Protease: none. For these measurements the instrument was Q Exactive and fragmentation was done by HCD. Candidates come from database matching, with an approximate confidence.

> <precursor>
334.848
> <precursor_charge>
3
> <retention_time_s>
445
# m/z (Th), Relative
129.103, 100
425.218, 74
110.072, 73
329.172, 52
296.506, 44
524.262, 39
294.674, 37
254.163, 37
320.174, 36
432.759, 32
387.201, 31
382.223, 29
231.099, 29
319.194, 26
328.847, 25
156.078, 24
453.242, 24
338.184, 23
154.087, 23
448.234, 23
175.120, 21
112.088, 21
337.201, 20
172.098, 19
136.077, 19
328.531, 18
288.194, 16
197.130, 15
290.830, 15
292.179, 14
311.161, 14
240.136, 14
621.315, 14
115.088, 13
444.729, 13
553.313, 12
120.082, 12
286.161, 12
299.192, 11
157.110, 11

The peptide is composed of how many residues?
Peptide length = 8 residues.

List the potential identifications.
PRQPHRPD (prob. 99%)

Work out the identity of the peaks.
imm. H	110.072
imm. R-NH3	112.088
y2	231.099
b2	254.163
y5++	311.161
precursor-H2O+++	328.847
precursor-NH3+++	329.172
b3	382.223
y3	387.201
y7-NH3++	444.729
y7++	453.242
y4	524.262
y5	621.315

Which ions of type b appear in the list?
b2 and b3.

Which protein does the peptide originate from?
Acireductone dioxygenase (ADI1, Q9BV57), residues 14 to 21.

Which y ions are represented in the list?
y2, y3, y4, y5 and y7.